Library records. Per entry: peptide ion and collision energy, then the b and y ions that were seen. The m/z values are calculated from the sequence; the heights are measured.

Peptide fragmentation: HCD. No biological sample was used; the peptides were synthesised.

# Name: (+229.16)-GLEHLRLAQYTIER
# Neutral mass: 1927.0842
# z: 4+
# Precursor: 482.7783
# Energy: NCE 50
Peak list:
peak(175.119, 97) y1
peak(259.650, 2) y4++
peak(287.192, 71) b1
peak(304.162, 32) y2
peak(312.526, 15) b6+++
peak(333.692, 42) b4++
peak(350.220, 2) b7+++
peak(390.234, 13) b5++
peak(400.276, 54) b2
peak(417.246, 32) y3
peak(468.285, 42) b6++
peak(518.293, 31) y4
peak(524.827, 8) b7++
peak(529.318, 100) b3
peak(560.345, 5) b8++
peak(624.375, 4) b9++
peak(666.377, 32) b4
peak(681.357, 7) y5
peak(779.461, 11) b5
peak(809.415, 1) y6
peak(880.452, 1) y7
peak(935.562, 4) b6
peak(993.536, 1) y8

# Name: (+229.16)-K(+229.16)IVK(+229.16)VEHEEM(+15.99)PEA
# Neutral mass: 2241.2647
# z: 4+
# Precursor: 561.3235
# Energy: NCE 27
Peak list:
peak(316.150, 31) y3
peak(462.321, 2) b6+++
peak(463.186, 2) y4
peak(508.008, 7) b7+++
peak(551.022, 10) b8+++
peak(594.036, 39) b9+++
peak(643.048, 100) b10+++
peak(718.413, 2) b12+++

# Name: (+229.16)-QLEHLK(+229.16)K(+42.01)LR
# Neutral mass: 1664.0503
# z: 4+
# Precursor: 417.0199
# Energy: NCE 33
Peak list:
peak(175.119, 10) y1
peak(288.203, 3) y2
peak(355.908, 33) y6+++
peak(358.229, 48) b1
peak(369.211, 30) b4++
peak(403.257, 8) b6+++
peak(408.287, 68) y4++
peak(425.753, 2) b5++
peak(436.617, 1) y8+++
peak(458.309, 9) y3
peak(459.959, 7) b7+++
peak(464.829, 100) y5++
peak(471.313, 36) b2
peak(497.653, 4) b8+++
peak(533.358, 55) y6++
peak(597.880, 8) y7++
peak(600.355, 36) b3
peak(654.422, 3) y8++
peak(737.414, 3) b4

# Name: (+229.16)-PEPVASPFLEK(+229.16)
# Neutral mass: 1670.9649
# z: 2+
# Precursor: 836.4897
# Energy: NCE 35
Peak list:
peak(327.223, 3) b1
peak(376.276, 51) y1
peak(456.266, 100) b2
peak(505.318, 23) y2
peak(553.318, 11) b3
peak(608.861, 1) y9++
peak(618.402, 17) y3
peak(652.387, 26) b4
peak(723.424, 29) b5
peak(765.471, 3) y4
peak(810.456, 25) b6
peak(862.524, 50) y5
peak(949.556, 20) y6
peak(1020.593, 15) y7
peak(1054.577, 6) b8
peak(1119.661, 1) y8
peak(1167.661, 3) b9
peak(1216.714, 24) y9
peak(1296.704, 4) b10
peak(1345.756, 1) y10

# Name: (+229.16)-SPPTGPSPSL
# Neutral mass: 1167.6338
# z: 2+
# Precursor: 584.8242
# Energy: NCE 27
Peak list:
peak(132.102, 2) y1
peak(219.134, 5) y2
peak(316.187, 100) y3
peak(403.219, 3) y4
peak(500.271, 6) y5
peak(557.293, 9) y6
peak(612.355, 22) b4
peak(669.377, 22) b5
peak(852.446, 6) y9
peak(853.462, 90) b7

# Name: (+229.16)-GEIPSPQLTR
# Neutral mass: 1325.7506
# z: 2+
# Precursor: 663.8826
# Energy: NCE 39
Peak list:
peak(175.119, 53) y1
peak(276.167, 7) y2
peak(287.192, 14) b1
peak(307.685, 1) y5++
peak(389.251, 8) y3
peak(416.234, 100) b2
peak(517.309, 2) y4
peak(529.318, 71) b3
peak(614.362, 14) y5
peak(626.371, 6) b4
peak(701.394, 5) y6
peak(713.403, 51) b5
peak(798.447, 49) y7
peak(911.531, 20) y8
peak(938.514, 13) b7
peak(1040.573, 4) y9
peak(1051.599, 3) b8

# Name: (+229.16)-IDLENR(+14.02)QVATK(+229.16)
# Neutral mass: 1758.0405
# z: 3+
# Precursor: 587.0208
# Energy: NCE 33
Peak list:
peak(343.254, 14) b1
peak(376.276, 13) y1
peak(458.281, 45) b2
peak(477.323, 22) y2
peak(492.787, 20) b6++
peak(530.327, 100) y7++
peak(548.361, 38) y3
peak(556.817, 6) b7++
peak(571.365, 9) b3
peak(594.849, 4) y8++
peak(606.351, 7) b8++
peak(641.869, 4) b9++
peak(647.429, 24) y4
peak(651.391, 58) y9++
peak(700.408, 42) b4
peak(708.904, 27) y10++
peak(775.488, 18) y5
peak(814.451, 10) b5

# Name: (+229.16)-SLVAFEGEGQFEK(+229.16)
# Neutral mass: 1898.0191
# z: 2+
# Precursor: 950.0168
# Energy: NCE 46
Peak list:
peak(317.202, 100) b1
peak(376.276, 20) y1
peak(430.286, 76) b2
peak(505.318, 8) y2
peak(529.355, 48) b3
peak(600.392, 29) b4
peak(652.387, 6) y3
peak(747.460, 6) b5
peak(837.467, 3) y5
peak(876.503, 3) b6
peak(933.524, 2) b7
peak(1023.531, 1) y7

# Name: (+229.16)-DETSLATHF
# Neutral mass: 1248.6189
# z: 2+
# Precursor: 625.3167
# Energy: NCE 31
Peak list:
peak(166.086, 2) y1
peak(303.145, 57) y2
peak(345.197, 4) b1
peak(404.193, 13) y3
peak(474.240, 11) b2
peak(475.230, 5) y4
peak(542.777, 23) b8++
peak(575.287, 7) b3
peak(588.314, 1) y5
peak(662.319, 32) b4
peak(775.404, 50) b5
peak(776.394, 11) y7
peak(846.441, 88) b6
peak(905.436, 2) y8
peak(947.488, 100) b7